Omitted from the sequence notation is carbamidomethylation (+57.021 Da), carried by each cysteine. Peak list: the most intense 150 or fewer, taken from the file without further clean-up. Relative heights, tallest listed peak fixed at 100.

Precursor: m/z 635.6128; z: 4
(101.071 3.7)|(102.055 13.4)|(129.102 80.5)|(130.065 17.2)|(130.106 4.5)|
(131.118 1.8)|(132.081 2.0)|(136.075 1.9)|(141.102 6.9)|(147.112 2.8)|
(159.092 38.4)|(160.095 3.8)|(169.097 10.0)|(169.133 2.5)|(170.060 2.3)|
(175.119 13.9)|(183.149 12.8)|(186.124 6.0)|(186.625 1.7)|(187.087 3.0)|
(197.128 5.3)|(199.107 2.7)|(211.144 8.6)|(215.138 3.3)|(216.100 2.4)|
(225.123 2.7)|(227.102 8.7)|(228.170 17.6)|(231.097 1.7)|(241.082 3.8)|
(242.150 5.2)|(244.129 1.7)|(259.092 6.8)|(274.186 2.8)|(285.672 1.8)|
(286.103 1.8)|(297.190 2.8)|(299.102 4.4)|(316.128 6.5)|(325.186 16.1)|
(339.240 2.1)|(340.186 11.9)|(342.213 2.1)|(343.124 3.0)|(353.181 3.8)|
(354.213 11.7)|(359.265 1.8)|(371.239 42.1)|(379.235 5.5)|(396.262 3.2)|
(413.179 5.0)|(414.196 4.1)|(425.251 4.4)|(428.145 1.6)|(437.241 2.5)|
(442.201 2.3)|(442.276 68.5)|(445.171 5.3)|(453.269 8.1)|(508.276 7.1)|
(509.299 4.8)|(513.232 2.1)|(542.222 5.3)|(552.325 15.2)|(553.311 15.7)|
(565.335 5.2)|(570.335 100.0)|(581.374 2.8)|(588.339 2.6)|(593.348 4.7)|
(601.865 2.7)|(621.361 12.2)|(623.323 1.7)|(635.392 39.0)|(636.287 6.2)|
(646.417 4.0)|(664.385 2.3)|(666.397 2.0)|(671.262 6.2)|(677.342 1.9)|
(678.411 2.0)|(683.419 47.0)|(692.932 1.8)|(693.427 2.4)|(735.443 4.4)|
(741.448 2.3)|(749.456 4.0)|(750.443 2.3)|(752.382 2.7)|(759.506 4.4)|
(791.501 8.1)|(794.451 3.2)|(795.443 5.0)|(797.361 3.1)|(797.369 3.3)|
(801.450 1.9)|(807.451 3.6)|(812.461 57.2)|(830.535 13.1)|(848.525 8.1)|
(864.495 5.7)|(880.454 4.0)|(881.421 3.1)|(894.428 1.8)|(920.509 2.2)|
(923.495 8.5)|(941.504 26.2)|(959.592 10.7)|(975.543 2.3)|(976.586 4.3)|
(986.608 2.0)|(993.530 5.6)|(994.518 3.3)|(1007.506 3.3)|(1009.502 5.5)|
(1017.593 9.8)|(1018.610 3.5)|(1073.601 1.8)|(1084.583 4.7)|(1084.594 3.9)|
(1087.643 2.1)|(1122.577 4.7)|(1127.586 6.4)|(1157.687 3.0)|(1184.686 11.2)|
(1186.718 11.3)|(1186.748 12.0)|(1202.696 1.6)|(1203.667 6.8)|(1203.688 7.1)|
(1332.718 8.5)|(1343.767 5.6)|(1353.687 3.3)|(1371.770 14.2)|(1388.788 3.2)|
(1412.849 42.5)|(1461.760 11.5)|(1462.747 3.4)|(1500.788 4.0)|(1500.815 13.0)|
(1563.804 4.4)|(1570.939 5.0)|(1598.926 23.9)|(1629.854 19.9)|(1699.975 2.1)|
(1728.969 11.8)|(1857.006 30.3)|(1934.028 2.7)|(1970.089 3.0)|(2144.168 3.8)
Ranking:
* VKPAPLEIKPLPEWEELQAPVR, 0.95
Molecular formula: C119H191N29O32
Share of listed intensity explained: 60%
Assigned peaks:
y5: 570.34
y4: 442.28
y7: 812.46
y6: 683.42
b13: 1412.85
y3: 371.24
immonium W: 159.09
b16: 1857.01
y8: 941.50
b14: 1598.93
b2: 228.17
y5-NH3: 553.31
y1: 175.12
immonium E: 102.06
internal PAPLEI: 621.36
b11: 1186.75
internal PLE: 340.19
y3-NH3: 354.21
b9-NH3: 959.59
internal PA: 169.10
internal PE: 227.10
b2-NH3: 211.14
y8-H2O: 923.50
internal PLEI: 453.27
b8: 848.53
internal PAPLE: 508.28
internal PA-CO: 141.10
internal EE: 259.09
internal EW: 316.13
y9: 1127.59
internal PEWEE: 671.26
y3++: 186.12
b15++: 864.50
b4-NH3: 379.24
internal PEWE: 542.22
internal PV: 197.13
internal EWE: 445.17
internal LQ: 242.15
a14: 1570.94
internal PEW: 413.18
y7-NH3: 795.44
b7: 735.44
y4-NH3: 425.25
y13: 1563.80
y18: 2144.17
internal EE-H2O: 241.08
immonium W isotope: 160.10
immonium Q: 101.07
y11: 1353.69
b4: 396.26
y7-H2O: 794.45
b17: 1970.09
internal KPA: 297.19
y2: 274.19
y16: 1934.03
internal PE-CO: 199.11
internal PLPE: 437.24
internal PV-CO: 169.13
y6++: 342.21
internal IKP: 339.24
y6-NH3: 666.40
y11++: 677.34
y5++: 285.67
internal EE-CO: 231.10
y3++ isotope: 186.63

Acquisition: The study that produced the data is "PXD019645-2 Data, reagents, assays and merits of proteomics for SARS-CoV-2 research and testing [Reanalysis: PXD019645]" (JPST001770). Digested with trypsin. Data were collected on Orbitrap Fusion Lumos.